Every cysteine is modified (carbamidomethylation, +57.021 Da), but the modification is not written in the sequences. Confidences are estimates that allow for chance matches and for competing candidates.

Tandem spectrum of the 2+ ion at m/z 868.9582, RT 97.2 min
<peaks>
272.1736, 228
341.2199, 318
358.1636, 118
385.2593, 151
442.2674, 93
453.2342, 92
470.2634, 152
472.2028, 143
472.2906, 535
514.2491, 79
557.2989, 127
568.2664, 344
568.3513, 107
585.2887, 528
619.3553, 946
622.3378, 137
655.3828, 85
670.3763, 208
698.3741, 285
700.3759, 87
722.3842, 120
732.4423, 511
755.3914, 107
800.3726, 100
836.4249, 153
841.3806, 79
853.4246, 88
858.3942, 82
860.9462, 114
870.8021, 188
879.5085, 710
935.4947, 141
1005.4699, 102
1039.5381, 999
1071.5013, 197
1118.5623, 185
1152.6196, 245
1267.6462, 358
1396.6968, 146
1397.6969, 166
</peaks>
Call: LNLEDICFIFSLPR (prob. 99%)
Chemical formula: C80H125N19O22S
Calculated mass: 1735.8967 Da
Precursor error: +2.9 ppm
Intensity explained: 82%
Bonds covered: 11 of 13
Stretches of unproven order: L1-N2, P13-R14
Peak identities: 272.1736 -> y2; 341.2199 -> b3; 358.1636 -> LED internal; 385.2593 -> y3; 442.2674 -> a4; 453.2342 -> b4-NH3; 470.2634 -> b4; 472.2028 -> NLED internal; 472.2906 -> y4; 568.2664 -> b5-NH3; 585.2887 -> b5; 619.3553 -> y5; 670.3763 -> a6; 698.3741 -> b6; 732.4423 -> y6; 755.3914 -> y12++; 841.3806 -> b7-NH3; 858.3942 -> b7; 879.5085 -> y7; 1005.4699 -> b8; 1039.5381 -> y8; 1118.5623 -> b9; 1152.6196 -> y9; 1267.6462 -> y10; 1396.6968 -> y11; 1397.6969 -> y11 iso1

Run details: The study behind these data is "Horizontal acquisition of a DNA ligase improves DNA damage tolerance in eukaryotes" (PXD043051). In terms of species, the sample is from Adineta vaga. Sample details: material: whole animal soluble protein extract. The sample was digested using trypsin. Spectra were acquired on timsTOF Pro.